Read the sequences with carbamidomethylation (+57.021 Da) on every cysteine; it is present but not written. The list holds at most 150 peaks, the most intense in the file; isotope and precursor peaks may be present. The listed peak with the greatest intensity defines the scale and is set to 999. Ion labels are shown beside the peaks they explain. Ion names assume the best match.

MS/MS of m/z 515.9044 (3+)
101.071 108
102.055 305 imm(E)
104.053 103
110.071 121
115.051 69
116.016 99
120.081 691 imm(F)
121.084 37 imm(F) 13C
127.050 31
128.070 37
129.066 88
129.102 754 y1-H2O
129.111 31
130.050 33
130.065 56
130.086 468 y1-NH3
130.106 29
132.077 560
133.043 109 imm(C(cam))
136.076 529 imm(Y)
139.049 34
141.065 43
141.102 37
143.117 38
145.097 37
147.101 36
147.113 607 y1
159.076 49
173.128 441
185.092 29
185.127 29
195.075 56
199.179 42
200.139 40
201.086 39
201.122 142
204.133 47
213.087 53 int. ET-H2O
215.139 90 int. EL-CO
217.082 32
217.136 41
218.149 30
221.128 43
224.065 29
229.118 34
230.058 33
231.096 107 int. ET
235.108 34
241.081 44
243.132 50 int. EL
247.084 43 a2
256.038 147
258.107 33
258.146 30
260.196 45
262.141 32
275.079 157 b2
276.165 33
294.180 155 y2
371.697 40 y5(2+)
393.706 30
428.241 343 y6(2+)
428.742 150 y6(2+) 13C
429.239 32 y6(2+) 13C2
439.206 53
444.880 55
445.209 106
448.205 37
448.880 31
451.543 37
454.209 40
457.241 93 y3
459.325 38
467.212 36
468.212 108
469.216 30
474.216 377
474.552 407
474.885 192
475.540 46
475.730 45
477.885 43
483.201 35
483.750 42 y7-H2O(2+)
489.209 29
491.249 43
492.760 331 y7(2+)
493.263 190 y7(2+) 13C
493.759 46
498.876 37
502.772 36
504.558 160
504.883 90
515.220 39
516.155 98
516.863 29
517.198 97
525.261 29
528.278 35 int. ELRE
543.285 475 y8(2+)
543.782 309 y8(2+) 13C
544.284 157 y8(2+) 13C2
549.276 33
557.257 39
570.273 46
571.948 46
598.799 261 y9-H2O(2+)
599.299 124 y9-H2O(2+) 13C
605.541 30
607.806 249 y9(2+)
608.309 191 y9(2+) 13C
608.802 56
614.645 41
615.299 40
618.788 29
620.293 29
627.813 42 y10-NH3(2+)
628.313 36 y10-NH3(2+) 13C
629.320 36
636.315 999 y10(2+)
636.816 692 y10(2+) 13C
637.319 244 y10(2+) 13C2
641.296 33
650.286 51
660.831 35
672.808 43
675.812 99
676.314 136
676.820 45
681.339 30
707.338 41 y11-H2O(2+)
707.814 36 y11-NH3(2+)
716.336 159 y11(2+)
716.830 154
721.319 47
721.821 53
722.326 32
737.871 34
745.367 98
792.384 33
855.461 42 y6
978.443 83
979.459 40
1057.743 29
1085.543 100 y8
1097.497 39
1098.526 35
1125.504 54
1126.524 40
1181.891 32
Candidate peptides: {"NCGETELREYFK": "very high"}
Calculated mass: 1544.6929 Da; Error: -1.0 ppm; Explained intensity: 57%; Protein match: DAZ-associated protein 1 (DAZAP1, Q96EP5); Protein's organism: Homo sapiens

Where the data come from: Sample: Homo sapiens. Experimental condition: material: colorectal tissue, microdissected cells (FFPE); clinical group: normal mucosa. Fragmented by HCD.